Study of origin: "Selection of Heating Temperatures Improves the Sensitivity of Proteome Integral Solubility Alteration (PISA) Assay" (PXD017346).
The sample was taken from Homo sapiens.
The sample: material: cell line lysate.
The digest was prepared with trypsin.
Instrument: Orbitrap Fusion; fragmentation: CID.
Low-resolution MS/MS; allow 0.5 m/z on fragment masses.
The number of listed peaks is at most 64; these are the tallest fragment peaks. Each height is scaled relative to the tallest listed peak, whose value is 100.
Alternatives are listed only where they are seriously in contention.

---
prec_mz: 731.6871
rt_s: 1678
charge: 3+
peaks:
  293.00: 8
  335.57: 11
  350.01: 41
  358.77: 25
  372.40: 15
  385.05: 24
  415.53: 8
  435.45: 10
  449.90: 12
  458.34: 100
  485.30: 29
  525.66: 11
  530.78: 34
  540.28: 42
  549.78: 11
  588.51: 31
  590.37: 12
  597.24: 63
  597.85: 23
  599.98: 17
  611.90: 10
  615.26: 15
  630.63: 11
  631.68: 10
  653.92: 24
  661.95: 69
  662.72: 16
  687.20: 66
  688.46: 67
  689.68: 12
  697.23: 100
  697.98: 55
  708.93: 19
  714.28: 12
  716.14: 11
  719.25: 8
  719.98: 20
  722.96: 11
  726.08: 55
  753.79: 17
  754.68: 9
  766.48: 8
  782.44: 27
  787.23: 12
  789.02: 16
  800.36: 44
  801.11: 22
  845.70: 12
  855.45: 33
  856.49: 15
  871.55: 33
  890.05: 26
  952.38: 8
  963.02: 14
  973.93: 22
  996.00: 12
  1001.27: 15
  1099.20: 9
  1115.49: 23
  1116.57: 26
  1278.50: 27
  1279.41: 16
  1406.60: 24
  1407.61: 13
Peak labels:
| m/z | ion |
|---|---|
| 485.30 | y3 +YFR |
| 687.20 | y5 +SD |
| 800.36 | y6 +I |
| 871.55 | y7 +A |
| 1115.49 | y9 +DE |
| 1278.50 | y10 +Y |
| 1406.60 | y11 +Q |
| 615.26 | b3 +[+229.1629]-FTH |
| 358.77 | b4++ +T |
| 458.34 | b6++ +AQ |
| 597.24 | b8++ +YD |
| 661.95 | b9++ +E |
| 697.23 | b10++ +A |
| 753.79 | b11++ +I |
| 782.44 | y6-H2O |
| 588.51 | b8-H2O++ |
| 1279.41 | y10 isotope |
| 1407.61 | y11 isotope |
Possible peptides:
1) [+229.1629]-FTHTAQYDEAISDYFR (99%)
Calculated monoisotopic mass: 2192.0377 Da; Mass error: +0.8 ppm; Cleavages seen: 10 of 15; Protein's organism: Homo sapiens; Neutral mass: 2192.039 Da; Termini: one end was not made by the enzyme